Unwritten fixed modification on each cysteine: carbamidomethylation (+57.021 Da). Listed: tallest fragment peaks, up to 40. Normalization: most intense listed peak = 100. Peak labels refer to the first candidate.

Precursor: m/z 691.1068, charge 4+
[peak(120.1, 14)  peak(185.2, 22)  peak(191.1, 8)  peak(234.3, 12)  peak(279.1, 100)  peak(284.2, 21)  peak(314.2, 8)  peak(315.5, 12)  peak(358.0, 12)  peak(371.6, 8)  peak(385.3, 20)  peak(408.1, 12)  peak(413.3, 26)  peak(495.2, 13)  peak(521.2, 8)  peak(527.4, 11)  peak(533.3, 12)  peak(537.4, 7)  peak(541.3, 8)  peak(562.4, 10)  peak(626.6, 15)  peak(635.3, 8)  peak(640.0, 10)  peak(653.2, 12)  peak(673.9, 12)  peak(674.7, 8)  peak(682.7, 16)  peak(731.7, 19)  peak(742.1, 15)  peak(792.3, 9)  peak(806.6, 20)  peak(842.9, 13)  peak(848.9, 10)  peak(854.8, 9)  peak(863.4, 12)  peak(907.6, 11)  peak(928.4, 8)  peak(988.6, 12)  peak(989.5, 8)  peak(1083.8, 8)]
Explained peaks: b7^2 at 385.3, y8 at 806.6, b13-H2O^2 or y13-NH3^2 at 682.7, imm. F at 120.1, b15^3 at 533.3, b16^2 at 863.4, y2 at 234.3, y9 at 907.6, y24^3 at 848.9, b16-H2O^2 at 854.8, b17^2 at 928.4, y6 at 635.3, a2 at 191.1, b3-H2O at 314.2, y5 at 521.2
Likeliest peptide: FALRPALGNVDKVQSEETGNNSSLSK, 0.90
Modifications: none
Molecular formula: C117H193N35O42
Theoretical neutral mass: 2760.4042 Da
Mass error: -2.2 ppm
Intensity explained: 30%
Bond coverage: 9 of 25

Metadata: This one is from Methylorubrum extorquens PA1. Conditions of this sample: strain: PA1; material: bacterial cells. The protease here was trypsin. Instrument used: Orbitrap Fusion. Fragmentation used: HCD. Fragment masses are of low resolution, good to about 0.5 m/z.